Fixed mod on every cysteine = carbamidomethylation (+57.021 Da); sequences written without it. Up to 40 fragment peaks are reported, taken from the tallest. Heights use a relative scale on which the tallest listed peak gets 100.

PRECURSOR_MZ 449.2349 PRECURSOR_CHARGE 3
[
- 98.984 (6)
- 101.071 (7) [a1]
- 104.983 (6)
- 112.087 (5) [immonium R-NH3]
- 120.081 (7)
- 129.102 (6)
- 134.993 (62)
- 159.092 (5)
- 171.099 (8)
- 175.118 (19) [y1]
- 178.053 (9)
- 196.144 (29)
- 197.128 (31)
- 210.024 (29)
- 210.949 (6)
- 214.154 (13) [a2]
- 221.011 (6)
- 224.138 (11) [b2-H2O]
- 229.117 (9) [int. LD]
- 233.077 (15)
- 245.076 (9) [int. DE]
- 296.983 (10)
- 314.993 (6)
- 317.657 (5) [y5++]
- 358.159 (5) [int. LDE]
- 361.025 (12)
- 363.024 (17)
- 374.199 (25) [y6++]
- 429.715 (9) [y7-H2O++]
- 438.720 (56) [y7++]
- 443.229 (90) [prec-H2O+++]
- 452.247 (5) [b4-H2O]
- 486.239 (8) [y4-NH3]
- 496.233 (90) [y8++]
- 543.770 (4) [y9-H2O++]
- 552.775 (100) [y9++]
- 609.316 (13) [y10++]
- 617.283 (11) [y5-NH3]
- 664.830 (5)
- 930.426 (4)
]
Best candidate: QLLDELMGRDR (confidence 0.99)
Molecular formula: C55H96N18O19S | Calculated monoisotopic mass: 1344.6820 Da | Precursor mass error: +0.7 ppm | Intensity explained: 64% | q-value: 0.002 | Measured neutral mass: 1344.683 Da | Order not fixed by the main ion series: M7-D10

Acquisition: Species in the dataset: Homo sapiens and Mus musculus. Proteins were proteolysed with trypsin. For these measurements the instrument was Q Exactive.